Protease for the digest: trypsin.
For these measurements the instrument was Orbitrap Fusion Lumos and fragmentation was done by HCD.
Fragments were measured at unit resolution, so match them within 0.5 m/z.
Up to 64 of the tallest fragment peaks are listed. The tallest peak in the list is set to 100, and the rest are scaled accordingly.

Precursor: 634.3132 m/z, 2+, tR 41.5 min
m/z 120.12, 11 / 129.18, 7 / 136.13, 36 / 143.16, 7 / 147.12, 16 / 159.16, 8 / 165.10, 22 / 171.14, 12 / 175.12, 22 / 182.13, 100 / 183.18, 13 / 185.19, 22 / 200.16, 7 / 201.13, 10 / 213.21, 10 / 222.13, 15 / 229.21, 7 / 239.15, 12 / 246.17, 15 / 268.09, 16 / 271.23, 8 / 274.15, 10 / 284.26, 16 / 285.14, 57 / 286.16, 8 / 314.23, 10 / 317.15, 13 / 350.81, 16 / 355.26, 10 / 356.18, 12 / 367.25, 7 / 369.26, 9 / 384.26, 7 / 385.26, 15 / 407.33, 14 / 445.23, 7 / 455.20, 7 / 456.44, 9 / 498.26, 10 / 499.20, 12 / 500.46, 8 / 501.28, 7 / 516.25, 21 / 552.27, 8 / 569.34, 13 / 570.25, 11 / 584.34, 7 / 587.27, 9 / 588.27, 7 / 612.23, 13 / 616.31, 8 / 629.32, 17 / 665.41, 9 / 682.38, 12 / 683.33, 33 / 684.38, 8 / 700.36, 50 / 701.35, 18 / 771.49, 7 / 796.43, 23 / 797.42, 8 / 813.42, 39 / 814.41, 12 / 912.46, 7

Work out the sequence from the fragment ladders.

A neutral mass of 1266.612 Da follows from the precursor at m/z 634.3132 with charge 2+.

The y series goes from the C-terminus, and its starting value is water plus a proton (19.018):
y1 182.13: +163.11 = Y
y2 285.14: +103.01 = C
y3 356.18: +71.04 = A
y4 455.20: +99.02 = V
From the end of the y ladder to the whole peptide (MH+): 812.42 = a gap (residues unknown)

For the b series, read from the N-terminus and start from a proton (1.007):
b2 246.17: +245.16 = a gap, perhaps M + N
b3 317.15: +70.98 = A
b4 445.23: +128.08 = K/Q
b5 516.25: +71.02 = A
b6 629.32: +113.07 = L/I
b7 700.36: +71.04 = A
b8 813.42: +113.06 = L/I
b9 912.46: +99.04 = V
Delta mass, final b ion to full peptide (MH+ minus water): 337.15 = a gap (residues unknown)

The steps fix [245.16 Da]A(K/Q)ALALVACY, where a mass stands for residues that they leave open. Read L as L or I.

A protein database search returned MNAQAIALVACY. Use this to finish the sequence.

245.16 Da is MN, whose residues add up to 245.083.
The peptide's calculated mass is 1266.610 Da.

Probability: 99%
Peak annotations: [(182.13, "y1"), (285.14, "y2"), (700.36, "b7"), (813.42, "b8"), (136.13, "imm(Y)"), (683.33, "b7-17"), (796.43, "b8-17"), (516.25, "b5"), (701.35, "b7 isotope"), (629.32, "b6"), (246.17, "b2"), (612.23, "b6-17"), (317.15, "b3"), (499.20, "b5-17"), (682.38, "b7-18"), (814.41, "b8 isotope"), (356.18, "y3"), (498.26, "b5-18"), (684.38, "b7-17 isotope"), (797.42, "b8-17 isotope"), (455.20, "y4"), (229.21, "b2-17"), (445.23, "b4"), (912.46, "b9")]